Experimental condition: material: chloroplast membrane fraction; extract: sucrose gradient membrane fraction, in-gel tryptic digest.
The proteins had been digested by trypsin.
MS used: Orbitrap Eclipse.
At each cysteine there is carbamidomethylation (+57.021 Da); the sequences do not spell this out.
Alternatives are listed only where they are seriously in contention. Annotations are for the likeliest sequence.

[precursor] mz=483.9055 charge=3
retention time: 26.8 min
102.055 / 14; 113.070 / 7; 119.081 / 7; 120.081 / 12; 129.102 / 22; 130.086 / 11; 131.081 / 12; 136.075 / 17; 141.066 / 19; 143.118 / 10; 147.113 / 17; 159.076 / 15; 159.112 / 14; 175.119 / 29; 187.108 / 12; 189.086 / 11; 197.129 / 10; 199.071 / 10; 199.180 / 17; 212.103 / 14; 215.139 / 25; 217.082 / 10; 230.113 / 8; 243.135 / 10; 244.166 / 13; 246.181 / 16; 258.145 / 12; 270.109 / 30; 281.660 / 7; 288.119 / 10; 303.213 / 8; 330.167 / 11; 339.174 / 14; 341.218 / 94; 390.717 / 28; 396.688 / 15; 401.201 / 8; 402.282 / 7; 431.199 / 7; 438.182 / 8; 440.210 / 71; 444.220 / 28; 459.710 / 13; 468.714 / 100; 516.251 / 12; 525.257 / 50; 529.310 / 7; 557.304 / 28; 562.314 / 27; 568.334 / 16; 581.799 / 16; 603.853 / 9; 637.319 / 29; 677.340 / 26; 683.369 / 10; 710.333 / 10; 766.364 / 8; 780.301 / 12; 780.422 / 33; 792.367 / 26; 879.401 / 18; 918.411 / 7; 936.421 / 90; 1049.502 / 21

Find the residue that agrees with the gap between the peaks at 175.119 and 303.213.
It works out to 128.094, which fits lysine (K) (residue mass 128.095).

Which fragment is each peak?
m/z 102.06: imm E
m/z 131.08: a(2)
m/z 141.07: b(2)-H2O
m/z 159.08: b(2)
m/z 175.12: y(1)
m/z 189.09: int(SE-CO)
m/z 199.07: int(SE-H2O)
m/z 215.14: int(EL-CO)
m/z 217.08: int(SE)
m/z 243.14: int(EL)
m/z 258.15: int(LGS)
m/z 270.11: b(3)-H2O
m/z 281.66: y(4)++
m/z 288.12: b(3)
m/z 303.21: y(2)
m/z 330.17: y(5)-H2O++
m/z 339.17: y(5)++
m/z 396.69: y(6)++
m/z 401.20: b(4)
m/z 402.28: y(3)
m/z 431.20: y(7)-H2O++
m/z 459.71: y(8)-H2O++
m/z 468.71: y(8)++
m/z 516.25: y(9)-H2O++
m/z 525.26: y(9)++
m/z 562.31: y(4)
m/z 581.80: y(10)++
m/z 637.32: y(11)-H2O++
m/z 677.34: y(5)
m/z 792.37: y(6)
m/z 879.40: y(7)
m/z 918.41: y(8)-H2O
m/z 936.42: y(8)
m/z 1049.50: y(9)

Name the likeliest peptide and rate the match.
* ASELLGSDDCVKR 0.99

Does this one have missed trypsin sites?
1 missed, following K12.

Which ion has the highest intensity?
The annotation at m/z 468.714 is y(8)++, which stands for the last 8 residues (GSDDCVKR), charge 2+.

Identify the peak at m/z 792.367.
mz=792.367; ion=y(6); description=the last 6 residues (DDCVKR), charge 1+

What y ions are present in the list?
y1, y2, y3, y4, y5, y6, y7, y8, y9 and y10.